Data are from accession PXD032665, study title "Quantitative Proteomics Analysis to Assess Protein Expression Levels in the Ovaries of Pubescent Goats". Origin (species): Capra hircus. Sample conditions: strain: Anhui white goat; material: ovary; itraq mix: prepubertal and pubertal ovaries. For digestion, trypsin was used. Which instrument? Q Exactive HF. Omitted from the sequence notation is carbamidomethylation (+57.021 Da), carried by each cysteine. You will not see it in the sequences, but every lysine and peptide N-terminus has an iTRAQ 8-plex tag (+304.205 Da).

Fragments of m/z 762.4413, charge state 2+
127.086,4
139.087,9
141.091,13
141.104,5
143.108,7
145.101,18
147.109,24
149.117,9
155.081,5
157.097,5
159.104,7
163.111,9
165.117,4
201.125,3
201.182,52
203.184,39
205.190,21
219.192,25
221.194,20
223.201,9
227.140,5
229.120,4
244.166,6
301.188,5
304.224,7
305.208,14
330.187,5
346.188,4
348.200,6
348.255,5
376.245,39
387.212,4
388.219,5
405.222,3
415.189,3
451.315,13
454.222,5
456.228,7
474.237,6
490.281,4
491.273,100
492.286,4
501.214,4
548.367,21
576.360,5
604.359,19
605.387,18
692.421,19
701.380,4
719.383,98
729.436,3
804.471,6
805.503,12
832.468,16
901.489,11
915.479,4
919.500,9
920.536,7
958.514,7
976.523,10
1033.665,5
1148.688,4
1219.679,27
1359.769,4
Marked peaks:
451.315: y1
548.367: y2
605.387: y3
692.421: y4
805.503: y5
920.536: y6
376.245: b1
491.273: b2
604.359: b3
719.383: b4
832.468: b5
919.500: b6
976.523: b7
701.380: b4-18
901.489: b6-18
958.514: b7-18
348.255: a1
576.360: a3
804.471: a5
127.086: internal GP-28
155.081: internal GP
305.208: tag ion
Possible sequences:
1. ADIDISGPK	very strong
Modifications: only the fixed ones
Formula: C53[13C]14H114N16[15N]2O21
Share of listed intensity explained: 52%
Cleavages seen: 8 of 8
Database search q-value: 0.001
Precursor neutral mass: 1522.868 Da